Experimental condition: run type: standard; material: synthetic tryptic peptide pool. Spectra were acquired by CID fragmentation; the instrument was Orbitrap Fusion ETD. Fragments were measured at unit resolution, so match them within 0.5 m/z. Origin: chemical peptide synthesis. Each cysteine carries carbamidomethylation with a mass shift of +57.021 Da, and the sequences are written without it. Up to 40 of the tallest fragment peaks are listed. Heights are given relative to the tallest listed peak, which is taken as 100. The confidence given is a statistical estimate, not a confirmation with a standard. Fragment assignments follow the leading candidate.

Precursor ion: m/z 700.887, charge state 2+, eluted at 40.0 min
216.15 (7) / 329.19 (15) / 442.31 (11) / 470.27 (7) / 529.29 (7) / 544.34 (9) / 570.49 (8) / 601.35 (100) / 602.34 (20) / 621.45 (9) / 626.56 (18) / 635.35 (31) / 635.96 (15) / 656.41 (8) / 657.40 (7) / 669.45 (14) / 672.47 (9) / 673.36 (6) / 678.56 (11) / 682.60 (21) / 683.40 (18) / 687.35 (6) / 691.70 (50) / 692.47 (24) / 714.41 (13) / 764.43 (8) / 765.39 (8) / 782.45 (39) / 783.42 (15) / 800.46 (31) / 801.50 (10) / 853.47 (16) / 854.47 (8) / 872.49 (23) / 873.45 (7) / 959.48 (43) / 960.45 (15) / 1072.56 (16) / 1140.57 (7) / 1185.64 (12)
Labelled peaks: 601.35 [y5+], 714.41 [y6+ +L], 872.49 [y8+ +GT], 959.48 [y9+ +S], 1072.56 [y10+ +L], 1185.64 [y11+ +L], 216.15 [b2+ +SQ], 329.19 [b3+ +L], 442.31 [b4+ +L], 529.29 [b5+ +S], 687.35 [b7+ +GT], 800.46 [b8+ +L], 1140.57 [b11+ +PKD], 635.35 [b12++ +E], 669.45 [b7-H2O+], 782.45 [b8-H2O+], 691.70 [prec-H2O++], 602.34 [y5+ isotope], 801.50 [b8+ isotope], 873.45 [y8+ isotope], 960.45 [y9+ isotope]
Best candidate: SQLLSGTLPKDEL, probability 0.50; or SQILSGTLPKDEL, probability 0.50